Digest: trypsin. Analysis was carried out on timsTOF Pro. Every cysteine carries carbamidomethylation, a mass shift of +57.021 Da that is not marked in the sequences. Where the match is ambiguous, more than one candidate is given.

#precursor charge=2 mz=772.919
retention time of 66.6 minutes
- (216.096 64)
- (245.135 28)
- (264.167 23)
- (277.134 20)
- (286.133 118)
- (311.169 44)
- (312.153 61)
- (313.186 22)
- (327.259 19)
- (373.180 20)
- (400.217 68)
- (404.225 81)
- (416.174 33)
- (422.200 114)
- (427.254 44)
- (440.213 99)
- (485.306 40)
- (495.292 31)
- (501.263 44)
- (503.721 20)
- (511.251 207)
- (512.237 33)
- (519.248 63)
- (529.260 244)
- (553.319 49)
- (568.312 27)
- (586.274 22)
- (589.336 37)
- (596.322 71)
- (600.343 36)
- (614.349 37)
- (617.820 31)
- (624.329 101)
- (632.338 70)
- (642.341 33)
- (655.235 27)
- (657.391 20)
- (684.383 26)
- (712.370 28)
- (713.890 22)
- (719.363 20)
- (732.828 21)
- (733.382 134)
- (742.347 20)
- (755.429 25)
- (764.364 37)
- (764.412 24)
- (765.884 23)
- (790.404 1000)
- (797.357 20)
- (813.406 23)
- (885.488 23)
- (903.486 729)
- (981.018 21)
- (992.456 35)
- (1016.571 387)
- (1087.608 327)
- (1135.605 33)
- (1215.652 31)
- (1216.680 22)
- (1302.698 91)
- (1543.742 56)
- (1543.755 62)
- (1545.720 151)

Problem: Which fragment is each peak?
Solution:
404.225 → y3+
519.248 → y4+
632.338 → y5+
733.382 → y6+
790.404 → y7+
903.486 → y8+
1016.571 → y9+
1087.608 → y10+
1302.698 → y12+
529.260 → b5+
642.341 → b6+
755.429 → b7+
312.153 → b3-H2O+
440.213 → b4-H2O+
511.251 → b5-H2O+
512.237 → b5-NH3+
624.329 → b6-H2O+
501.263 → a5+
614.349 → a6+
216.096 → internal SQ
313.186 → internal QAL
400.217 → internal ISQA

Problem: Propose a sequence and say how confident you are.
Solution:
- EISQALLGTLDTQR (0.99)